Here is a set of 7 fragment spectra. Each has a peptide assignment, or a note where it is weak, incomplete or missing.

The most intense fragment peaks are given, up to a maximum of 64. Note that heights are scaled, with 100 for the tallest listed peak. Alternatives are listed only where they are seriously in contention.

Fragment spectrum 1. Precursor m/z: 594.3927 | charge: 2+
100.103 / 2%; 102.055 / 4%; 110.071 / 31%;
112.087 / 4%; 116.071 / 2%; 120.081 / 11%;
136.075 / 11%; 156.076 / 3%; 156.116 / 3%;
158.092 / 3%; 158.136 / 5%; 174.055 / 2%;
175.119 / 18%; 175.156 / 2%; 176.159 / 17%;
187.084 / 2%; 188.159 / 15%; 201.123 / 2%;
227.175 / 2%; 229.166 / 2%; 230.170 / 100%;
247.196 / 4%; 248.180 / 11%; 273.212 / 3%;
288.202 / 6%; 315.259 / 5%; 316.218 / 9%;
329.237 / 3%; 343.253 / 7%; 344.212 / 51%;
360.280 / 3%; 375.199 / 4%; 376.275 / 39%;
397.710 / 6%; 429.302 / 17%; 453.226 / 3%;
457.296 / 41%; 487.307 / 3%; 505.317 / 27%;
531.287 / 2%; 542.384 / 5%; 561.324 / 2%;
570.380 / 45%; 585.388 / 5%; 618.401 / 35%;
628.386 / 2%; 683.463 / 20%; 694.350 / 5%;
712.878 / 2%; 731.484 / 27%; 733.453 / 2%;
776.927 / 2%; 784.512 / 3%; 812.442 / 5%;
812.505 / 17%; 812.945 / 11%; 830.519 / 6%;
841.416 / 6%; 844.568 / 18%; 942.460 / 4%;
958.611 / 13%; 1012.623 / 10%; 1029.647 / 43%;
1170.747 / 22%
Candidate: (tmt)-GIGLIEK(tmt)
Certainty: very low
Alternatives: (tmt)-GGLILEK(tmt) (very low)
Observed mass: 1186.771 Da
Fragment matches, assuming the first: y1 = 376.275, y2 = 505.317, y3 = 618.401, y4 = 731.484, b3 = 457.296, b4 = 570.380, b5 = 683.463, b6 = 812.505, y2-H2O = 487.307, a3 = 429.302, a4 = 542.384, a6 = 784.512, p-H2O 2+ = 585.388, imm. E = 102.055, intact tag = 230.170

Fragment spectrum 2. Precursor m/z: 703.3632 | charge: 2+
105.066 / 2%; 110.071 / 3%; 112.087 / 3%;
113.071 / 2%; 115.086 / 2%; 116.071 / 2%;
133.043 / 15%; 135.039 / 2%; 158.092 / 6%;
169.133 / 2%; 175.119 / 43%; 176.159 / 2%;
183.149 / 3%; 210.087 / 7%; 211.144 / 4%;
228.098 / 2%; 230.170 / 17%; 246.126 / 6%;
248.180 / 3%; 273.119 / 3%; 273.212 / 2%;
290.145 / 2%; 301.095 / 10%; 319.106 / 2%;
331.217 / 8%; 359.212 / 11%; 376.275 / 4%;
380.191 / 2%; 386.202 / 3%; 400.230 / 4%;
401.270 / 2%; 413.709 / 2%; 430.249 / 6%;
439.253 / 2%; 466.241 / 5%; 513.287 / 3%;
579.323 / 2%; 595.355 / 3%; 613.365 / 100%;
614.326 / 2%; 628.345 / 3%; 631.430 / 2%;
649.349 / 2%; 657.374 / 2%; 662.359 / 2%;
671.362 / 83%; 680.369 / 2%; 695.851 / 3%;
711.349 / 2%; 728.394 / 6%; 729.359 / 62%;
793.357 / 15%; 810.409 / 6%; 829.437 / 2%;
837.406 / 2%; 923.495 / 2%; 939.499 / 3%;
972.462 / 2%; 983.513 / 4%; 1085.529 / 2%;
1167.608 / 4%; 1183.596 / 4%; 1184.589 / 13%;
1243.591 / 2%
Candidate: (tmt)-EAM(ox)TDPLLDR
Certainty: high
Chemical formula: C56[13C]4H101N14[15N]O21S | Monoisotopic mass: 1404.7122 Da | Precursor mass error: -0.2 ppm | Share of listed intensity explained: 72% | Observed mass: 1404.712 Da
Fragment matches: y1 = 175.119, y2 = 290.145, y5 = 613.365, y6 = 728.394, y7 = 829.437, b1 = 359.212, b2 = 430.249, b5 = 793.357, y1-NH3 = 158.092, y2-NH3 = 273.119, y3-NH3 = 386.202, y5-H2O = 595.355, y9-CH4SO = 983.513, b3-CH4SO = 513.287, b5-CH4SO = 729.359, b7-CH4SO = 939.499, b9-CH4SO = 1167.608, a1 = 331.217, p-CH4SO 2+ = 671.362, DPLL internal = 439.253, imm. R-NH3 = 112.087, intact tag = 230.170

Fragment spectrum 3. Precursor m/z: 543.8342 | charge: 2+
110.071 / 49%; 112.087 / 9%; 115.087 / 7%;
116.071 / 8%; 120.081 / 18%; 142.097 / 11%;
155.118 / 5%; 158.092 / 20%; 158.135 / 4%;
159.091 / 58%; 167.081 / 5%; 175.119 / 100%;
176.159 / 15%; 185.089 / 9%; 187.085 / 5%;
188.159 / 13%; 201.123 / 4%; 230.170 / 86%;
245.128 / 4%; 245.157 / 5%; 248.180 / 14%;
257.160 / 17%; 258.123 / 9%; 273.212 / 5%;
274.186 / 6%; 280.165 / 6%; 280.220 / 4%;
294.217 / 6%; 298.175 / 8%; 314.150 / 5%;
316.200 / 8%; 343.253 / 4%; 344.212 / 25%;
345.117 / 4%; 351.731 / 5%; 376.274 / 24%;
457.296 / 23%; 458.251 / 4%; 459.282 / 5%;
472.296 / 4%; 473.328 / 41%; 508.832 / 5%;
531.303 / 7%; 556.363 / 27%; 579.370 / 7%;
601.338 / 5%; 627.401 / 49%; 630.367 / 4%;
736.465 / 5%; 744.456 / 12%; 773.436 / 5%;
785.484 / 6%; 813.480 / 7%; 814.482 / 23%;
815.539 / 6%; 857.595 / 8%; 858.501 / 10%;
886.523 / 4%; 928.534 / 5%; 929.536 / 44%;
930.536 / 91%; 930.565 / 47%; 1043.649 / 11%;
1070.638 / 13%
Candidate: (tmt)-NLVAWVR
Certainty: high
Chemical formula: C48[13C]4H84N13[15N]O11 | Monoisotopic mass: 1085.6549 Da | Precursor mass error: -0.9 ppm | Share of listed intensity explained: 42% | Organism: Nematostella vectensis | Observed mass: 1085.654 Da
Fragment matches: y1 = 175.119, y2 = 274.186, y4 = 531.303, y5 = 630.367, b1 = 344.212, b2 = 457.296, b3 = 556.363, b4 = 627.401, b5 = 813.480, y1-NH3 = 158.092, y2-NH3 = 257.160, a5 = 785.484, imm. R-NH3 = 112.087, imm. W = 159.091, intact tag = 230.170

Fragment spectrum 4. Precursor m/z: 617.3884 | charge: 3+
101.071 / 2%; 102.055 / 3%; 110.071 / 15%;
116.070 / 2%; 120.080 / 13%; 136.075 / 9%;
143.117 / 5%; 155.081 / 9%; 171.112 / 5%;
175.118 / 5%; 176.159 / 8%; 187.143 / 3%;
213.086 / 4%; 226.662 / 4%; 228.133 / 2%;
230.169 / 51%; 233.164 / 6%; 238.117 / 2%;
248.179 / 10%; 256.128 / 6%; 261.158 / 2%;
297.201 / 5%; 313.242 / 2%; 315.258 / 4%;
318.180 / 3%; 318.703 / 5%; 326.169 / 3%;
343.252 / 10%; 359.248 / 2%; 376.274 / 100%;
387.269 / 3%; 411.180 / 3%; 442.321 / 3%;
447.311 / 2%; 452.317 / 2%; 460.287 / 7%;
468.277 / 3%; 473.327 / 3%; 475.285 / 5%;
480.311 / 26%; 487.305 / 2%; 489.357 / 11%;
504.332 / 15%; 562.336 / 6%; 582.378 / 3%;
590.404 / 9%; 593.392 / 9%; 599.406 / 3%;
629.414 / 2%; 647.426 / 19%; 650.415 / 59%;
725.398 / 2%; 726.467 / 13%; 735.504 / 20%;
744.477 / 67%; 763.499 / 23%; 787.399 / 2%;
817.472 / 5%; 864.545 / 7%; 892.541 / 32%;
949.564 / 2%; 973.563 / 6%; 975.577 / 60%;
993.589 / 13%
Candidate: (tmt)-IHLGLETLPGTLK(tmt)
Certainty: very high
Chemical formula: C80[13C]8H150N18[15N]2O22 | Monoisotopic mass: 1849.1443 Da | Precursor mass error: -0.5 ppm | Share of listed intensity explained: 79% | Organism: Nematostella vectensis | Observed mass: 1849.143 Da
Fragment matches: y1 = 376.274, y2 = 489.357, y3 = 590.404, y4 = 647.426, y5 = 744.477, b1 = 343.252, b2 = 480.311, b3 = 593.392, b3 2+ = 297.201, b4 = 650.415, b5 = 763.499, b6 = 892.541, b7 = 993.589, y1-NH3 = 359.248, y4-H2O = 629.414, y5-H2O = 726.467, b7-H2O = 975.577, a1 = 315.258, a2 = 452.317, a5 = 735.504, a6 = 864.545, LG-CO internal = 143.117, PG internal = 155.081, LG internal = 171.112, PGT-H2O internal = 238.117, PGT internal = 256.128, imm. E = 102.055, imm. H = 110.071, intact tag = 230.169

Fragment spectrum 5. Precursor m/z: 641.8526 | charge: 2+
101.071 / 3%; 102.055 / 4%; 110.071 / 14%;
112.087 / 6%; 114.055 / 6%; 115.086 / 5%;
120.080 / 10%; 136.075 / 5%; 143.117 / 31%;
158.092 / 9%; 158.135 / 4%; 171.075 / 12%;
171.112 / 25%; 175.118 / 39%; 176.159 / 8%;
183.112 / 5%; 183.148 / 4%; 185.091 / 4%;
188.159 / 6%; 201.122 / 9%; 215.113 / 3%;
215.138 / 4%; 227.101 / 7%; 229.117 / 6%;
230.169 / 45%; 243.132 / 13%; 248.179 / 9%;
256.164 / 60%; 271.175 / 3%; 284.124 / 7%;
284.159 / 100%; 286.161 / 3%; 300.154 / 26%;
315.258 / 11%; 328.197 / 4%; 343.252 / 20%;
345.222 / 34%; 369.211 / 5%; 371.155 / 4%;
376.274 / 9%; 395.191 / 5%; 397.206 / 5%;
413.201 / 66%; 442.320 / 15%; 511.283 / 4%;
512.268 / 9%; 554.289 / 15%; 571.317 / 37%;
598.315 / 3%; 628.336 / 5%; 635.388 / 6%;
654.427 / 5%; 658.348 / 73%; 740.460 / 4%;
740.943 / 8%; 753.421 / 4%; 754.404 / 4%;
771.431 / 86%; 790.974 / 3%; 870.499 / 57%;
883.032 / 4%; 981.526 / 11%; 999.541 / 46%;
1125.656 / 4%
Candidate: (ac)-AGLEVLSPEGLR
Certainty: very high
Chemical formula: C56H95N15O19 | Monoisotopic mass: 1281.6929 Da | Precursor mass error: -1.7 ppm | Share of listed intensity explained: 79% | Organism: Nematostella vectensis | Observed mass: 1281.691 Da
Fragment matches: y1 = 175.118, y3 = 345.222, y5 = 571.317, y6 = 658.348, y7 = 771.431, y8 = 870.499, y9 = 999.541, b1 = 114.055, b2 = 171.075, b3 = 284.159, b4 = 413.201, b5 = 512.268, y1-NH3 = 158.092, y2-NH3 = 271.175, y3-NH3 = 328.197, y5-NH3 = 554.289, y7-H2O = 753.421, y7-NH3 = 754.404, y9-H2O = 981.526, b4-H2O = 395.191, a3 = 256.164, GL-CO internal = 143.117, GL internal = 171.112, LS-H2O internal = 183.112, SP internal = 185.091, LS internal = 201.122, LE-CO internal = 215.138, PE internal = 227.101, EV internal = 229.117, LE internal = 243.132, PEG internal = 284.124, GLE internal = 300.154, SPEG internal = 371.155, PEGL internal = 397.206, imm. E = 102.055, imm. R-NH3 = 112.087

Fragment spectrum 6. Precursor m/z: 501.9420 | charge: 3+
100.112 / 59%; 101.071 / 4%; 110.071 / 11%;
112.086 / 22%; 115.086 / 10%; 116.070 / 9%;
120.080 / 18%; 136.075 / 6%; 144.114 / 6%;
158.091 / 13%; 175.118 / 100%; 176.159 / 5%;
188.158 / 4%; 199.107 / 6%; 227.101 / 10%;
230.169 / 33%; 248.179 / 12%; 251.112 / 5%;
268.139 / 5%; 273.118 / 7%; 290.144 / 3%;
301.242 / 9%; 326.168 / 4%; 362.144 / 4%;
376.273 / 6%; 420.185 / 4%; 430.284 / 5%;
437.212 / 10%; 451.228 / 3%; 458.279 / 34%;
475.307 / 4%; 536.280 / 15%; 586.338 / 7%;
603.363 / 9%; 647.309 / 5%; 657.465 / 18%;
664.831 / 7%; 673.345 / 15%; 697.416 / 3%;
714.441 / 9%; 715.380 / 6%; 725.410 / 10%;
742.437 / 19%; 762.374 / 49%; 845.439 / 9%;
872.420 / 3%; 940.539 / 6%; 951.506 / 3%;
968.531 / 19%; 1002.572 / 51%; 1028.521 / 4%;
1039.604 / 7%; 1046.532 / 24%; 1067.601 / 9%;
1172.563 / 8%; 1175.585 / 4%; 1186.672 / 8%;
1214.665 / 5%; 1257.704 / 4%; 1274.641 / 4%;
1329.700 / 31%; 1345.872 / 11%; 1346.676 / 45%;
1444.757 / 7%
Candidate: (tmt)-VEQRPEVFDR
Certainty: very high
Chemical formula: C63[13C]4H107N18[15N]O20 | Monoisotopic mass: 1502.8044 Da | Precursor mass error: -0.2 ppm | Share of listed intensity explained: 59% | Organism: Nematostella vectensis | Observed mass: 1502.804 Da
Fragment matches: y1 = 175.118, y2 = 290.144, y3 = 437.212, y4 = 536.280, y6 = 762.374, y8 = 1046.532, b2 = 458.279, b3 = 586.338, b4 = 742.437, b6 = 968.531, b7 = 1067.601, b8 = 1214.665, b9 = 1329.700, y1-NH3 = 158.091, y2-NH3 = 273.118, y3-NH3 = 420.185, y5-H2O = 647.309, y7-NH3 2+ = 451.228, y8-H2O = 1028.521, b4-NH3 = 725.410, b6-NH3 = 951.506, a1 = 301.242, a2 = 430.284, a4 = 714.441, a6 = 940.539, a7 = 1039.604, a8 = 1186.672, PE-CO internal = 199.107, PE internal = 227.101, PEV internal = 326.168, imm. Q = 101.071, imm. R-NH3 = 112.086, imm. F = 120.080, intact tag = 230.169

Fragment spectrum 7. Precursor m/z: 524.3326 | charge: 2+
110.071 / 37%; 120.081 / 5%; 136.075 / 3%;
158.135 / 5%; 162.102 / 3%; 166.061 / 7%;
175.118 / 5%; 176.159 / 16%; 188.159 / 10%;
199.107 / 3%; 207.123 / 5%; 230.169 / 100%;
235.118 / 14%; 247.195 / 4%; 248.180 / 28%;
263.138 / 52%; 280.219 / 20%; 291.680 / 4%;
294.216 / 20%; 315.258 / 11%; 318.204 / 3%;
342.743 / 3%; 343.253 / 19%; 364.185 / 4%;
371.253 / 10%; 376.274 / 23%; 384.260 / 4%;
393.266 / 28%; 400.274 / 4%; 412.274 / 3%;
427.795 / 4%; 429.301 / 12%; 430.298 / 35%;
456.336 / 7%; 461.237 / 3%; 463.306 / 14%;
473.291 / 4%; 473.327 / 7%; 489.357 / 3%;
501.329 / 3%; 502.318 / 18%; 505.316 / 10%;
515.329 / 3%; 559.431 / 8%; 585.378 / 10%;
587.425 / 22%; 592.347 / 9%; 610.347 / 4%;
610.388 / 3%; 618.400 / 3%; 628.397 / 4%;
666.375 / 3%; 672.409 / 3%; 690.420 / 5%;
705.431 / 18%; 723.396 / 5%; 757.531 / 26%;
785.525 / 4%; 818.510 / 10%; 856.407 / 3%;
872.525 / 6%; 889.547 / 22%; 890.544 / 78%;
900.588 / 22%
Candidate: not identified
Observed mass: 1046.651 Da

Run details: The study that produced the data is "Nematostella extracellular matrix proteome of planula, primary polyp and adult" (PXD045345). The sample is from Nematostella vectensis. The proteins had been digested by trypsin. Spectra from Q Exactive.